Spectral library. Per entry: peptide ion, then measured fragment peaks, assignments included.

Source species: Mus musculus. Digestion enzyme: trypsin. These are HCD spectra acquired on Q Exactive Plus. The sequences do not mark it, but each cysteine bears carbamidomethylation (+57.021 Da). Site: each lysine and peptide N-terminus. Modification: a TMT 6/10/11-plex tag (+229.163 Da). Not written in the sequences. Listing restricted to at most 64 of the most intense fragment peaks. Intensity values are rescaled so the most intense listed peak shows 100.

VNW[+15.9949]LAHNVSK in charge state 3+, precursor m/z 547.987
110.072	100 "Imm-H"
157.076	1
166.061	1
175.087	19
176.159	1
181.108	5 "internal-AH-CO"
186.124	4
188.160	1
192.077	3
207.087	4
209.103	7 "internal-AH"
224.114	1 "internal-HN-CO"
230.170	28 "intact tag"
235.082	2
252.109	12 "internal-HN"
270.160	10
298.155	6
301.243	8 "a1"
306.183	1
317.125	2 "internal-NW[+15.9949]"
323.146	2 "internal-AHN"
323.181	5
329.238	17 "b1"
333.167	2
351.178	2 "internal-HNV"
356.721	1
369.193	3
376.275	13 "y1"
379.724	2
398.729	4 "y5-NH3++"
399.292	1
407.242	6 "y5++"
415.285	4 "a2"
442.762	1 "y6++"
443.281	56 "b2"
463.307	46 "y2"
469.774	5
483.773	5 "b6++"
512.304	3
540.792	5 "b7++"
542.314	2 "p-NH3+++"
542.646	3 "p-NH3+++ isotope"
562.376	25 "y3"
572.361	3
591.334	4 "y8-H2O++"
601.367	1
617.359	7 "a3"
620.292	3
645.355	33 "b3"
659.392	6 "y4-NH3"
676.419	34 "y4"
687.388	4
730.445	9 "a4"
758.439	23 "b4"
801.480	3 "a5"
811.468	3 "b5-H2O"
813.477	6 "y5"
829.476	26 "b5"
884.514	3 "y6"
Reliability: very likely